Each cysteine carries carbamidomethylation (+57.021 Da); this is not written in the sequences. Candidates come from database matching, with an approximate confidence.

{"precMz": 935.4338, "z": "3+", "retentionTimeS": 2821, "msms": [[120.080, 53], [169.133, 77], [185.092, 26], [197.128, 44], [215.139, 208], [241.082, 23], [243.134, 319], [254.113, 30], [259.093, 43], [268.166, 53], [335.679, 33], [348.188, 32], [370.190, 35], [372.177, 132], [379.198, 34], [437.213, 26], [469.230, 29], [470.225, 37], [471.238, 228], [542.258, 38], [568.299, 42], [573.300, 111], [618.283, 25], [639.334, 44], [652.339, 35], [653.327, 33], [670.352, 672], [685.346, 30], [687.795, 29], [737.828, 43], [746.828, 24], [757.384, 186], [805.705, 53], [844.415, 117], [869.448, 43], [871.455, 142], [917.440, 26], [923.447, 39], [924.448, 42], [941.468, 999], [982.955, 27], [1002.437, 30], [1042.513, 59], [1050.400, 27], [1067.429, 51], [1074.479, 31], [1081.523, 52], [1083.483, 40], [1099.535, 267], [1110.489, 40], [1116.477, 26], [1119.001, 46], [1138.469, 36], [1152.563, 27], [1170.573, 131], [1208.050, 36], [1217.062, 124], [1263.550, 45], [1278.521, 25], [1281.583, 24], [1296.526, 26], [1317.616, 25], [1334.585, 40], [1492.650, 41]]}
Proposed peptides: {"IEEPVASDSKSDDNFAGTPSSPPGANSK": 0.99}
Error: +0.4 ppm; Bonds covered: 14 of 27; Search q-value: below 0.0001; Source protein: Uncharacterized protein (KIW84_051591, A0A9D4WMH7); Protein's organism: Pisum sativum; Precursor neutral mass: 2803.280 Da
Assignments:
mz,ion
120.080,immonium F
169.133,int. PV-CO
185.092,int. PS
197.128,int. PV
215.139,a2+
241.082,int. EE-H2O
243.134,b2+
259.093,int. EE
268.166,int. PVA
335.679,y7++
348.188,y3+
370.190,y8-H2O++
372.177,b3+
379.198,y8++
437.213,int. PPGAN
469.230,b4+
470.225,int. PVASD
471.238,y10++
568.299,b5+
573.300,y6+
639.334,b6+
652.339,y7-H2O+
653.327,y7-NH3+
670.352,y7+
757.384,y8+
844.415,y9+
924.448,y10-NH3+
941.468,y10+
1042.513,y11+
1074.479,y22-H2O++
1081.523,y12-H2O+
1083.483,y22++
1099.535,y12+
1110.489,y23-NH3++
1119.001,y23++
1152.563,y13-H2O+
1170.573,y13+
1208.050,y25-H2O++
1217.062,y25++
1281.583,y26++

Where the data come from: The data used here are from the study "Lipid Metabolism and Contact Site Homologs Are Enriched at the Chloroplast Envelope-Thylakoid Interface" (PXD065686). The sample comes from Lathyrus oleraceus. Experimental condition: material: chloroplast membrane fraction; extract: sucrose gradient membrane fraction, in-gel tryptic digest. Protease for the digest: trypsin. Instrument | Orbitrap Eclipse.